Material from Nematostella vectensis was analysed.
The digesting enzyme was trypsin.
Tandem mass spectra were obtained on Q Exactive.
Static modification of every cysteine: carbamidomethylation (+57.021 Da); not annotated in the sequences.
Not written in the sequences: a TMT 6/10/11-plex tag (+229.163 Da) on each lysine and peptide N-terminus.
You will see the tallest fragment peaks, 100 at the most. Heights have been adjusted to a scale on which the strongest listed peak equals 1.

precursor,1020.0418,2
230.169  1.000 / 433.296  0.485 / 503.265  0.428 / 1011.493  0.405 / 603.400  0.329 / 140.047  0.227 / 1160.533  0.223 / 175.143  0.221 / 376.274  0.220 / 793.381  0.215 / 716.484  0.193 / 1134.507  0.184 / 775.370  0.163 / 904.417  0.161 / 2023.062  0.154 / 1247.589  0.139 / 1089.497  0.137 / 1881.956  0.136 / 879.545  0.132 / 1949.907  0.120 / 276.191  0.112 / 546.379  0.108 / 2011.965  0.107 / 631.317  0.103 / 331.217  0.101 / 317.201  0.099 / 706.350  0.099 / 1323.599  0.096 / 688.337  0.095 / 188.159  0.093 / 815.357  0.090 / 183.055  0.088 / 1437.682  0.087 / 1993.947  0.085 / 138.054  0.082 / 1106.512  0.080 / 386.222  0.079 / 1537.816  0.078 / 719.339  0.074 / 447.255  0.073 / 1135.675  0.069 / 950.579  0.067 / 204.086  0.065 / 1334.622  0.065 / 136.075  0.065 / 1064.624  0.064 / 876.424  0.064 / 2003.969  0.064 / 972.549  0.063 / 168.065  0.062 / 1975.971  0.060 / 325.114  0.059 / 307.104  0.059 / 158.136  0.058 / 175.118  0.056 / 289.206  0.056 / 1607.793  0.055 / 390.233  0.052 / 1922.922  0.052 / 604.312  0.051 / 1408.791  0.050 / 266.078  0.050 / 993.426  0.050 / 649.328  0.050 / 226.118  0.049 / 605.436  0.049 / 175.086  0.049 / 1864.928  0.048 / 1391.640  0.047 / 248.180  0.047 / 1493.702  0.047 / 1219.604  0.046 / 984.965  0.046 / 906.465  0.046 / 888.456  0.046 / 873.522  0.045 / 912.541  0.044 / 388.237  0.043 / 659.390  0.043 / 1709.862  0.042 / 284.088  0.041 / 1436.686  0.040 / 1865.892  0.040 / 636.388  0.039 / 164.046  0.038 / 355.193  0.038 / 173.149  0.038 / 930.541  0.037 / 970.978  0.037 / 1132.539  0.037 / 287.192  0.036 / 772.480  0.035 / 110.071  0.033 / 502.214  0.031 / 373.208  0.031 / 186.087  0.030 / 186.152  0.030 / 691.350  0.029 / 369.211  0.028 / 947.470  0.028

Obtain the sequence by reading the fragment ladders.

Neutral precursor mass: 2038.069 Da, from m/z 1020.0418 at charge 2+.

Reading the y ions from the C-terminus, with water plus a proton (19.018) as the start:
y1 376.274: +357.256 = K(+229.16)
y2 433.296: +57.022 = G
y3 546.379: +113.083 = L/I
y4 603.400: +57.021 = G
y5 716.484: +113.084 = L/I
y6 879.545: +163.061 = Y
y7 950.579: +71.034 = A
y8 1064.624: +114.045 = N
MH+ minus the last y ion: 974.45 = a stretch that the mass alone does not identify

b ions, from the N-terminus, starting at a proton (1.007):
b1 331.217: +330.210 = T with the terminal +229.16
b2 388.237: +57.020 = G
b3 503.265: +115.028 = D
b5 719.339: +216.074 = a mass that would fit D + T, or E + S
b7 904.417: +185.078 = a mass that would fit A + N, or G + Q
b9 1089.497: +185.080 = a mass that would fit A + N, or G + Q
b10 1160.533: +71.036 = A
b11 1323.599: +163.066 = Y
b12 1436.686: +113.087 = L/I
b13 1493.702: +57.016 = G
Gap between the last b ion and the whole peptide (MH+, less water): 527.36 = a stretch that the mass alone does not identify

The complement of y 1064.624 lies 71.04 from b 904.417: A

From these steps alone: TGD{216.074}{185.078}ANAYLGLGK. L = Leu or Ile.

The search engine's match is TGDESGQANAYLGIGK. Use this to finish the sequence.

ES weighs 216.075, for the gap of 216.074.
GQ weighs 185.080, for the gap of 185.078.
Calculated mass 2038.074 Da; observed 2038.069 Da.

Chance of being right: 0.99
Identified fragments: tag ion at 230.17, y2 at 433.30, b3 at 503.27, y4 at 603.40, b10 at 1160.53, y1 at 376.27, y5 at 716.48, b7 at 904.42, b9 at 1089.50, y6 at 879.55, y3 at 546.38, b1 at 331.22, b11 at 1323.60, b5 at 719.34, y7 at 950.58, Imm-Y at 136.08, y8 at 1064.62, a7 at 876.42, b13 at 1493.70, b2 at 388.24, b12 at 1436.69, a10 at 1132.54